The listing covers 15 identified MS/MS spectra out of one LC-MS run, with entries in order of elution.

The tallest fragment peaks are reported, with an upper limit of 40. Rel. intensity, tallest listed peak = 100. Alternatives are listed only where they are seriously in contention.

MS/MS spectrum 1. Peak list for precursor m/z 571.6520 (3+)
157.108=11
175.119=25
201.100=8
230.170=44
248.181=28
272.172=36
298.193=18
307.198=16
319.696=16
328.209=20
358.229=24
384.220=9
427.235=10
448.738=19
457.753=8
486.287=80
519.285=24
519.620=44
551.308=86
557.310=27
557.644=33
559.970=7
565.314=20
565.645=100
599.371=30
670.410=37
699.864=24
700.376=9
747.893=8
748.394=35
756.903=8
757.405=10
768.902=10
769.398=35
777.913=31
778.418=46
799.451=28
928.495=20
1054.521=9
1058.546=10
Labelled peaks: y1 at 175.12, y2 at 272.17, y5(2+) at 328.21, b1 at 358.23, b2 at 486.29, b3 at 599.37, b4 at 670.41, b5 at 799.45, b6 at 928.50, y1-H2O at 157.11, y5-NH3(2+) at 319.70, y6-NH3(2+) at 384.22, y7-NH3(2+) at 448.74, prec-H2O(3+) at 565.31, prec-NH3(3+) at 565.65, cleaved tag at 230.17
Likeliest peptide: [+229.1629]-QQLAEEEARRPR as its M+1 isotope, 0.99
Chemical formula: C68[13C]4H123N24[15N]O23
Share of listed intensity explained: 49%
Backbone bonds with an ion: 9 of 11
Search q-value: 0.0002
Neutral mass: 1711.934 Da (M+1 peak)

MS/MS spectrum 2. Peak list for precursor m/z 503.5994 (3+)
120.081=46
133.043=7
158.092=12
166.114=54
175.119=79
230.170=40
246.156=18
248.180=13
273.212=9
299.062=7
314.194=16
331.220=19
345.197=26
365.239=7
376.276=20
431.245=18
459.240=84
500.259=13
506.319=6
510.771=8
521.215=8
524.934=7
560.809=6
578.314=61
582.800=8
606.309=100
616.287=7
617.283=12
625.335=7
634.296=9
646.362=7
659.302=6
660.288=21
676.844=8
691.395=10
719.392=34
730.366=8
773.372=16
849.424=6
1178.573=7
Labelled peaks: y1 at 175.12, y2 at 331.22, y2(2+) at 166.11, y9(2+) at 582.80, b1 at 345.20, b2 at 459.24, b3 at 606.31, b4 at 719.39, b8 at 1178.57, y1-NH3 at 158.09, y2-NH3 at 314.19, y4-NH3 at 500.26, y5-H2O at 659.30, y5-NH3 at 660.29, y6-NH3 at 773.37, a2 at 431.25, a3 at 578.31, a4 at 691.40, immonium F at 120.08, immonium C(cam) at 133.04, cleaved tag at 230.17
Likeliest peptide: [+229.1629]-DNFIIC[+57.0215]ADRR, 0.99
Chemical formula: C61[13C]4H106N19[15N]O19S
Share of listed intensity explained: 80%
Backbone bonds with an ion: 6 of 9
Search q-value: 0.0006
Neutral mass: 1507.776 Da
Specificity: one end was not made by the enzyme

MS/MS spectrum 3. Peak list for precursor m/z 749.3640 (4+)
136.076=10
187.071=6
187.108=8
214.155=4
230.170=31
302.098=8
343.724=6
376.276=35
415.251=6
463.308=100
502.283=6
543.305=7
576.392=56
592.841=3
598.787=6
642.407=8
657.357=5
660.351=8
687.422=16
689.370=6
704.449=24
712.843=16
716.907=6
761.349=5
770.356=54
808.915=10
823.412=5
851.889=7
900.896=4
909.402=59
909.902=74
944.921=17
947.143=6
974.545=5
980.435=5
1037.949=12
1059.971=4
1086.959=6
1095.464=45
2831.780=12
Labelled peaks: y1 at 376.28, y2 at 463.31, y3 at 576.39, y4 at 704.45, b2 at 415.25, b3 at 502.28, b5 at 660.35, b6 at 823.41, b9(2+) at 598.79, b11(2+) at 712.84, b12(2+) at 770.36, b13(2+) at 851.89, b14(2+) at 909.40, b15(2+) at 944.92, b16(2+) at 980.44, b17(2+) at 1037.95, b18(2+) at 1095.46, y4-NH3 at 687.42, y4-H2O(2+) at 343.72, b12-H2O(2+) at 761.35, b14-NH3(2+) at 900.90, b18-NH3(2+) at 1086.96, internal DA at 187.07, internal ADD at 302.10, immonium Y at 136.08, cleaved tag at 230.17, b14(2+) isotope at 909.90
Likeliest peptide: [+229.1629]-GQSGTYGC[+57.0215]RVEDYDAADDVQLSK[+229.1629] as its M+2 isotope, 0.99
Chemical formula: C120[13C]8H200N32[15N]2O46S
Share of listed intensity explained: 88%
Backbone bonds with an ion: 17 of 22
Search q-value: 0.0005
Neutral mass: 2993.427 Da (M+2 peak)

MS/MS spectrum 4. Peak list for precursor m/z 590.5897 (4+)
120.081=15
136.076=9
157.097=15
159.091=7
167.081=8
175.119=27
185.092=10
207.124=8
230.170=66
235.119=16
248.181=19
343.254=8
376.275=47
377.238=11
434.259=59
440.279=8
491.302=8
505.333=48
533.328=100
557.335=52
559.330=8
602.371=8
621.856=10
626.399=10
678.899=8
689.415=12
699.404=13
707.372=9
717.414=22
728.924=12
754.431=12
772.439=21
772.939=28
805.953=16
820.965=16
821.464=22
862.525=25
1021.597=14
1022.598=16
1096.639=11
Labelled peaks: y1 at 175.12, y5 at 626.40, y7(2+) at 440.28, y9(2+) at 557.34, y10(2+) at 621.86, y12(2+) at 728.92, y13(2+) at 772.44, y14(2+) at 820.97, b1 at 377.24, b2 at 434.26, b3 at 533.33, b5 at 717.41, y7-NH3 at 862.53, y9-NH3 at 1096.64, b5-H2O at 699.40, a3 at 505.33, a5 at 689.42, internal GV at 157.10, internal PS-H2O at 167.08, internal PS at 185.09, internal PH-CO at 207.12, internal PH at 235.12, immonium F at 120.08, cleaved tag at 230.17, y13(2+) isotope at 772.94, y14(2+) isotope at 821.46
Likeliest peptide: [+229.1629]-FGVPSPSTLEPHPRPLLQR as its M+2 isotope, 0.99
Chemical formula: C105[13C]4H174N29[15N]O28
Share of listed intensity explained: 77%
Backbone bonds with an ion: 11 of 18
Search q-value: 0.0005
Neutral mass: 2358.330 Da (M+2 peak)

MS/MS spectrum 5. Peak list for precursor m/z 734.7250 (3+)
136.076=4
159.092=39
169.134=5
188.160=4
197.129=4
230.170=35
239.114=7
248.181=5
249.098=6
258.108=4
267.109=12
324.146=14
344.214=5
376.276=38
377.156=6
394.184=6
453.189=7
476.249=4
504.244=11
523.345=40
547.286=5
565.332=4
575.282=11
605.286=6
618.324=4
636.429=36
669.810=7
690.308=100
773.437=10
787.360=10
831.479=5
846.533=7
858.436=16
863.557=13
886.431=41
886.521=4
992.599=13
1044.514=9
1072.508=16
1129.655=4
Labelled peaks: y1 at 376.28, y2 at 523.35, y3 at 636.43, y5 at 863.56, y6 at 992.60, y7 at 1129.66, y7(2+) at 565.33, b1 at 344.21, b2 at 504.24, b3 at 575.28, b4 at 690.31, b5 at 787.36, b6 at 886.43, b7 at 1072.51, b8(2+) at 605.29, b9(2+) at 669.81, y5-NH3 at 846.53, a2 at 476.25, a3 at 547.29, a6 at 858.44, a7 at 1044.51, internal PV-CO at 169.13, internal PV at 197.13, internal HE-CO at 239.11, internal HE-H2O at 249.10, internal EQ at 258.11, internal HE at 267.11, internal WH at 324.15, internal WHE at 453.19, immonium W at 159.09, cleaved tag at 230.17
Likeliest peptide: [+229.1629]-NC[+57.0215]ADPVWHEQVIFK[+229.1629] as its M+1 isotope, 0.99
Chemical formula: C95[13C]8H155N23[15N]2O26S
Share of listed intensity explained: 91%
Backbone bonds with an ion: 12 of 13
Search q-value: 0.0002
Neutral mass: 2201.153 Da (M+1 peak)

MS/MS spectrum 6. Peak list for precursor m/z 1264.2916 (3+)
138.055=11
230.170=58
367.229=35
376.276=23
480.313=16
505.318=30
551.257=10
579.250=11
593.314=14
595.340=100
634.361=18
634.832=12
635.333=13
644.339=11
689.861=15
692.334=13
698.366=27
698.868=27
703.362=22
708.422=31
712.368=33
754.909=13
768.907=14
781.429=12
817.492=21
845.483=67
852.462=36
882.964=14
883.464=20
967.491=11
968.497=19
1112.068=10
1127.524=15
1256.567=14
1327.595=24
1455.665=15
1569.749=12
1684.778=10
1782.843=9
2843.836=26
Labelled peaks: y1 at 376.28, y2 at 505.32, y3 at 634.36, y4 at 781.43, y5 at 852.46, y6 at 967.49, y7 at 1127.52, y8 at 1256.57, y9 at 1327.60, y10 at 1455.67, y13 at 1782.84, b1 at 367.23, b2 at 480.31, b3 at 595.34, b4 at 708.42, b5 at 845.48, b8(2+) at 593.31, b10(2+) at 712.37, b11(2+) at 768.91, b13(2+) at 882.96, b15(2+) at 968.50, b9-H2O(2+) at 634.83, b10-H2O(2+) at 703.36, b26-NH3(2+) at 1569.75, a5 at 817.49, internal PENTH at 579.25, internal PENTHI at 692.33, cleaved tag at 230.17, b9-H2O(2+) isotope at 635.33, b13(2+) isotope at 883.46
Likeliest peptide: [+229.1629]-HIDIHPENTHILDGNAVDLQAEC[+57.0215]DAFEEK[+229.1629] as its M+2 isotope, 0.98
Chemical formula: C158[13C]8H256N42[15N]2O55S
Share of listed intensity explained: 82%
Backbone bonds with an ion: 21 of 28
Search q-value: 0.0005
Neutral mass: 3789.853 Da (M+2 peak)

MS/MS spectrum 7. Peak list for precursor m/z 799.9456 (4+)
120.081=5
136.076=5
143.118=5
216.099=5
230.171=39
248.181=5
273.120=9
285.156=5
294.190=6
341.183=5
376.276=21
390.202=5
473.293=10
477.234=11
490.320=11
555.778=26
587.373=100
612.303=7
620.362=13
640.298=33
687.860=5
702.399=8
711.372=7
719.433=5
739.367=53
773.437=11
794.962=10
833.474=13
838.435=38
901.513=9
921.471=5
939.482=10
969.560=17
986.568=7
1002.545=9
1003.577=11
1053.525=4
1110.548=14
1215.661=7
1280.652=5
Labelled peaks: y1 at 376.28, y2 at 490.32, y3 at 587.37, y3(2+) at 294.19, y4 at 702.40, y5 at 773.44, y7 at 969.56, y10(2+) at 794.96, y12(2+) at 901.51, y14(2+) at 986.57, b1 at 390.20, b2 at 477.23, b3 at 640.30, b4 at 739.37, b5 at 838.44, b6 at 939.48, b7 at 1053.53, b8 at 1110.55, b10 at 1280.65, y2-NH3 at 473.29, b6-H2O at 921.47, a3 at 612.30, a4 at 711.37, internal TN at 216.10, internal TNG at 273.12, internal NGL at 285.16, internal FK[+229.1629]D at 620.36, internal VFK[+229.1629]D at 719.43, immonium F at 120.08, immonium Y at 136.08, cleaved tag at 230.17
Likeliest peptide: [+229.1629]-C[+57.0215]SYVVTNGLGINVFK[+229.1629]DPVADPNK[+229.1629] as its M+2 isotope, 0.99
Chemical formula: C135[13C]12H235N32[15N]3O41S
Share of listed intensity explained: 85%
Backbone bonds with an ion: 18 of 22
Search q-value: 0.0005
Neutral mass: 3195.753 Da (M+2 peak)

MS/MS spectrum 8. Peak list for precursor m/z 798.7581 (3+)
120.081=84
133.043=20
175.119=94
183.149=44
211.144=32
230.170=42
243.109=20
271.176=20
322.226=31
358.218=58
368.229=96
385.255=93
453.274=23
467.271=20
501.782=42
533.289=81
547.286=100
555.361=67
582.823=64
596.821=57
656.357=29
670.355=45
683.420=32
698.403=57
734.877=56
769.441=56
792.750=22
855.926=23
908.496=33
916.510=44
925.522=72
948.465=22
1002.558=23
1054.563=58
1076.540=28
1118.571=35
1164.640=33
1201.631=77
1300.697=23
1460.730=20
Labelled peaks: y1 at 175.12, y3 at 385.26, y5 at 555.36, y6 at 683.42, y8 at 925.52, y9 at 1054.56, y10 at 1201.63, y11 at 1300.70, y12 at 1460.73, b4(2+) at 358.22, b6(2+) at 467.27, b7(2+) at 547.29, b8(2+) at 596.82, b9(2+) at 670.36, b10(2+) at 734.88, b12(2+) at 855.93, b14(2+) at 948.47, y2-NH3 at 271.18, y3-NH3 at 368.23, y8-NH3 at 908.50, b4-NH3 at 698.40, b5-NH3 at 769.44, b6-NH3 at 916.51, b7-NH3 at 1076.54, prec-NH3(3+) at 792.75, internal LP-CO at 183.15, internal LP at 211.14, internal QN at 243.11, immonium F at 120.08, immonium C(cam) at 133.04, cleaved tag at 230.17
Likeliest peptide: [+229.1629]-TIRDAFC[+57.0215]VFEQNQGLPLR as its M+1 isotope, 0.99
Chemical formula: C103[13C]4H170N29[15N]O30S
Share of listed intensity explained: 81%
Backbone bonds with an ion: 11 of 17
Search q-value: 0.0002
Neutral mass: 2393.252 Da (M+1 peak)

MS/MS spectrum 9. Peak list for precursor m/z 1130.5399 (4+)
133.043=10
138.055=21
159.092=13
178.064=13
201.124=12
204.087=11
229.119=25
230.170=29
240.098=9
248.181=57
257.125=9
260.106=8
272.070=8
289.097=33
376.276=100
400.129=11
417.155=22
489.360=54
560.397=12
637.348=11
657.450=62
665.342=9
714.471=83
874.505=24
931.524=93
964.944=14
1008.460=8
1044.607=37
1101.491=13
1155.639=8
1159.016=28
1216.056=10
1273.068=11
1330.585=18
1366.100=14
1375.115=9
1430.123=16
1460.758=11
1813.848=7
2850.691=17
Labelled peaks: y1 at 376.28, y2 at 489.36, y3 at 560.40, y4 at 657.45, y5 at 714.47, y6 at 874.51, y7 at 931.52, y8 at 1044.61, y11 at 1460.76, b14 at 1813.85, b15(2+) at 964.94, b16(2+) at 1008.46, b17(2+) at 1101.49, b18(2+) at 1159.02, b20(2+) at 1273.07, b21(2+) at 1330.59, b22(2+) at 1366.10, b23(2+) at 1430.12, y9-NH3 at 1155.64, internal TV at 201.12, internal DL at 229.12, internal QQ at 257.13, internal VC[+57.0215] at 260.11, internal C[+57.0215]Q at 289.10, internal C[+57.0215]QQ at 417.16, immonium C(cam) at 133.04, immonium W at 159.09, cleaved tag at 230.17
Likeliest peptide: [+229.1629]-VEIWHGGSWGTVC[+57.0215]DDSWDLDDAQVVC[+57.0215]QQLGC[+57.0215]GPALK[+229.1629] as its M+2 isotope, 0.98
Chemical formula: C191[13C]8H300N50[15N]2O62S3
Share of listed intensity explained: 81%
Backbone bonds with an ion: 18 of 35
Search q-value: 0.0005
Neutral mass: 4518.130 Da (M+2 peak)

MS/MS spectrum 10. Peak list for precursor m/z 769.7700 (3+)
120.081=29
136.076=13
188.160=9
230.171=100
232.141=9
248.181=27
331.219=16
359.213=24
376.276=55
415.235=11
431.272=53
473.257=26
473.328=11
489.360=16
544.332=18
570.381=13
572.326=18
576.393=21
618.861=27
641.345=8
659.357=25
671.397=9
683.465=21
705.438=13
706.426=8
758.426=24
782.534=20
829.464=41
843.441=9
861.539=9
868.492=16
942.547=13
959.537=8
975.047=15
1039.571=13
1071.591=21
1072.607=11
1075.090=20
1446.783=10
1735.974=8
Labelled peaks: y1 at 376.28, y2 at 489.36, y3 at 576.39, y4 at 705.44, y5 at 861.54, y5(2+) at 431.27, y8(2+) at 618.86, y13 at 1735.97, y13(2+) at 868.49, y15(2+) at 975.05, b1 at 359.21, b2 at 473.26, b3 at 572.33, b4 at 659.36, b5 at 758.43, b6 at 829.46, b7 at 942.55, b8 at 1071.59, y6-NH3 at 959.54, b4-H2O at 641.35, a1 at 331.22, a3 at 544.33, immonium F at 120.08, cleaved tag at 230.17
Likeliest peptide: [+229.1629]-ENVSVALEFLDRESIK[+229.1629], 0.99
Chemical formula: C97[13C]8H173N23[15N]2O32
Share of listed intensity explained: 74%
Backbone bonds with an ion: 13 of 15
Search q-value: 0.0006
Neutral mass: 2306.288 Da
Specificity: one end was not made by the enzyme

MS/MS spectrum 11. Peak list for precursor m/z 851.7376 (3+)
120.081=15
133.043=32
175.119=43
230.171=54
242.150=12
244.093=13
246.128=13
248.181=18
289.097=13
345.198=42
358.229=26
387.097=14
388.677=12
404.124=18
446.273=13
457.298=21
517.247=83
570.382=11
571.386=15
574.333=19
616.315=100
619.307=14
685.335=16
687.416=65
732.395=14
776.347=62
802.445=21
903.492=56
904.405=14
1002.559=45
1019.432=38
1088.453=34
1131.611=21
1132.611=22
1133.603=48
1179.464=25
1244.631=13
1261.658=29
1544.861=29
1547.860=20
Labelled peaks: y1 at 175.12, y4 at 446.27, y5 at 574.33, y6 at 687.42, y7 at 802.45, y8 at 903.49, y9 at 1002.56, y10 at 1133.60, y11 at 1261.66, b1 at 345.20, b9 at 1179.46, y11-NH3 at 1244.63, cleaved tag at 230.17
Likeliest peptide: [+229.1629]-DNGDVCQDCIQMVTDIQTAVR, 0.99
Chemical formula: C100[13C]4H174N29[15N]O38S3
Share of listed intensity explained: 40%
Backbone bonds with an ion: 11 of 20
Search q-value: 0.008
Neutral mass: 2552.191 Da

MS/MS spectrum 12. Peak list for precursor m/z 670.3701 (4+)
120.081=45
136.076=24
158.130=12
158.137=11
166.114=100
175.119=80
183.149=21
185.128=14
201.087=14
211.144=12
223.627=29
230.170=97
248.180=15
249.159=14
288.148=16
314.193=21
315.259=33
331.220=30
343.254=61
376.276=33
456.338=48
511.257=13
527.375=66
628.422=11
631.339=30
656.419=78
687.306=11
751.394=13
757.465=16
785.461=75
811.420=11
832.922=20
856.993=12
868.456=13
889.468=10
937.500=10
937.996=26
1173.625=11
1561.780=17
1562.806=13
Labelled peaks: y1 at 175.12, y2 at 331.22, y2(2+) at 166.11, y3(2+) at 223.63, y4(2+) at 288.15, y8(2+) at 511.26, y15(3+) at 631.34, b1 at 343.25, b2 at 456.34, b3 at 527.38, b4 at 656.42, b5 at 785.46, b13(2+) at 856.99, b18(2+) at 1173.63, y2-NH3 at 314.19, y5-NH3 at 687.31, y12-NH3(2+) at 751.39, y13-NH3(2+) at 832.92, y14-NH3(2+) at 889.47, y15-H2O(2+) at 937.50, y15-NH3(2+) at 938.00, a1 at 315.26, a4 at 628.42, a5 at 757.47, internal PI-CO at 183.15, internal LA at 185.13, internal AE at 201.09, internal PI at 211.14, immonium F at 120.08, immonium Y at 136.08, cleaved tag at 230.17
Likeliest peptide: [+229.1629]-ILAEEPIYIRVEGFLEEDRR as its M+2 isotope, 0.99
Chemical formula: C118[13C]4H195N30[15N]O36
Share of listed intensity explained: 88%
Backbone bonds with an ion: 11 of 19
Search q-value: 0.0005
Neutral mass: 2677.451 Da (M+2 peak)

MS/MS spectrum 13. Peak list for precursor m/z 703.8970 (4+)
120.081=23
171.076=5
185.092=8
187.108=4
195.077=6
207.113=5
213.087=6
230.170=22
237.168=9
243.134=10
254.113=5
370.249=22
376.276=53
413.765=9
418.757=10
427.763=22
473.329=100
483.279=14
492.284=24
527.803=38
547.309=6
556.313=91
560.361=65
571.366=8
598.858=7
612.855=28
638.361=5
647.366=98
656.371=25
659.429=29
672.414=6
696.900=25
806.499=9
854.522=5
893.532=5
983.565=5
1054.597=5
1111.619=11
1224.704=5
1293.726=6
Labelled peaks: y1 at 376.28, y2 at 473.33, y2(2+) at 237.17, y3 at 560.36, y4 at 659.43, y5 at 806.50, y6 at 893.53, b3 at 571.37, b6-CH4SO at 854.52, b7-CH4SO at 983.57, b8-CH4SO at 1054.60, b9-CH4SO at 1111.62, b10-CH4SO at 1224.70, immonium F at 120.08, cleaved tag at 230.17
Likeliest peptide: [+229.1629]-LIDM[+15.9949]LSEAGLSVIETTSFVSPK[+229.1629] as its M+1 isotope, 0.90
Chemical formula: C120[13C]8H213N25[15N]2O40S
Share of listed intensity explained: 42%
Backbone bonds with an ion: 7 of 21
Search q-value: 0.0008
Neutral mass: 2811.559 Da (M+1 peak)

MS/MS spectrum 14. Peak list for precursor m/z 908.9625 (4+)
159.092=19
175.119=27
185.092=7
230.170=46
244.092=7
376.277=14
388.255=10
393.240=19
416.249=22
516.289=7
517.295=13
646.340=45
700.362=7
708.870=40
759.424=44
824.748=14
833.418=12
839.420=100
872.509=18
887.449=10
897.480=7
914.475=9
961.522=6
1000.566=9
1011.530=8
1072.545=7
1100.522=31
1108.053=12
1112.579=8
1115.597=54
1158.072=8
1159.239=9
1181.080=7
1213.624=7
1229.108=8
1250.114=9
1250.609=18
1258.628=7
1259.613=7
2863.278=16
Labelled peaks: y1 at 175.12, y4 at 516.29, y6(2+) at 393.24, y11(2+) at 708.87, y14(2+) at 887.45, y21(2+) at 1258.63, y21(3+) at 839.42, y27(3+) at 1072.55, b1 at 416.25, b2 at 517.30, b3 at 646.34, b4 at 759.42, b5 at 872.51, b6 at 1000.57, b7 at 1115.60, b17(2+) at 1108.05, y8-NH3 at 1011.53, y9-NH3 at 1112.58, y10-NH3 at 1213.62, y11-NH3(2+) at 700.36, y19-NH3(2+) at 1158.07, y21-NH3(2+) at 1250.11, a1 at 388.26, internal PS at 185.09, internal QD at 244.09, immonium W at 159.09, cleaved tag at 230.17, y21-NH3(2+) isotope at 1250.61
Likeliest peptide: [+229.1629]-WTELLQDPSTATREEIDWTTNELRNNLR as its M+2 isotope, 0.90
Chemical formula: C154[13C]4H249N44[15N]O53
Share of listed intensity explained: 81%
Backbone bonds with an ion: 12 of 27
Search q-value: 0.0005
Neutral mass: 3631.821 Da (M+2 peak)

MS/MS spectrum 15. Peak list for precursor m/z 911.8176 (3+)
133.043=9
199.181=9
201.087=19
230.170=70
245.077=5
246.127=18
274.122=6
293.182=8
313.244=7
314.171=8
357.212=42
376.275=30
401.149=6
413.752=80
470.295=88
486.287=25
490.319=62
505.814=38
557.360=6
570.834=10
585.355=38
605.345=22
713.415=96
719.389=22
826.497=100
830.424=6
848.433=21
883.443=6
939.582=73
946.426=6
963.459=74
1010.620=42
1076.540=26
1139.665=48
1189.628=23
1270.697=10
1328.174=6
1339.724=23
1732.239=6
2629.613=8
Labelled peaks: y1 at 376.28, y2 at 490.32, y3 at 605.35, y4 at 719.39, y5 at 848.43, y6 at 963.46, y7 at 1076.54, y8 at 1189.63, b2 at 486.29, b3 at 585.36, b4 at 713.42, b5 at 826.50, b6 at 939.58, b7 at 1010.62, b8 at 1139.67, b9 at 1270.70, y5-H2O at 830.42, y6-NH3 at 946.43, a3 at 557.36, internal AE at 201.09, internal DE at 245.08, internal C[+57.0215]I-CO at 246.13, internal C[+57.0215]I at 274.12, internal LAE at 314.17, immonium C(cam) at 133.04, cleaved tag at 230.17
Likeliest peptide: [+229.1629]-QQVQLLAEMC[+57.0215]ILIDENDNK[+229.1629] as its M+1 isotope, 0.99
Chemical formula: C111[13C]8H200N28[15N]2O38S2
Share of listed intensity explained: 72%
Backbone bonds with an ion: 16 of 18
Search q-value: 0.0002
Neutral mass: 2732.431 Da (M+1 peak)

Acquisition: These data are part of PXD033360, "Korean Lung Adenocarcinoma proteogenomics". Sample origin: Homo sapiens. Recorded for this sample: material: lung tissue; clinical group: never-smoker lung adenocarcinoma without EGFR or ALK alteration; extract: tryptic peptides, high-pH reversed-phase fraction, global proteome; fraction: 16. Digested with trypsin. Spectra from Q Exactive, fragmentation method HCD.